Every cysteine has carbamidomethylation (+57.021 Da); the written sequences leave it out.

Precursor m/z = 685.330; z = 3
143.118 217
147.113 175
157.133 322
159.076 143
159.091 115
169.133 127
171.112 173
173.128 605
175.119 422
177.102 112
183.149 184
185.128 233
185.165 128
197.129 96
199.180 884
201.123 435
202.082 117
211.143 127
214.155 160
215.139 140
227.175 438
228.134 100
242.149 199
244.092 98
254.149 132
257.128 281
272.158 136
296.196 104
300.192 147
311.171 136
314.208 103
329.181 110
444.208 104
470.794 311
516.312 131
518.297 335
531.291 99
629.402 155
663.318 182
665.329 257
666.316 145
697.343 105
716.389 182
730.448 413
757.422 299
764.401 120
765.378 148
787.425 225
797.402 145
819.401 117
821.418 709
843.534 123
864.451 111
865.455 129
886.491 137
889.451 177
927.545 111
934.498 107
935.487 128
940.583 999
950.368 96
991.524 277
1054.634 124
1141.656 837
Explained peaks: 175.119 y1 +R, 518.297 y4 +TLE, 665.329 y5 +M[Oxidation], 764.401 y6 +V, 821.418 y7 +G, 934.498 y8 +I, 991.524 y9 +G, 201.123 b2 +TV, 272.158 b3 +A, 950.368 b9, 757.422 y7-CH4SO, 254.149 b3-H2O, 173.128 a2, 228.134 internal GIG
Likeliest peptide: TVADEAM[Oxidation]TDLGIGVM[Oxidation]TLER
Match confidence: 99%
Competing matches: nothing close
Modifications: oxidation on M7 and oxidation on M15; Elemental formula: C84H144N22O33S2; Cleavages seen: 10 of 18; Residues whose order the peaks leave open: T1-V2, D4-D9, T16-E18

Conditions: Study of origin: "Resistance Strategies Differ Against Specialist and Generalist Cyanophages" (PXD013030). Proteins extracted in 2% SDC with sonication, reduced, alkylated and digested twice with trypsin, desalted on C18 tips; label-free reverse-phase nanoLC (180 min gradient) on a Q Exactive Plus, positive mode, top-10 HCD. Sample details: organism: Synechococcus; treatment: cyanophage infection. Proteolytic enzyme: trypsin. Ions fragmented via HCD.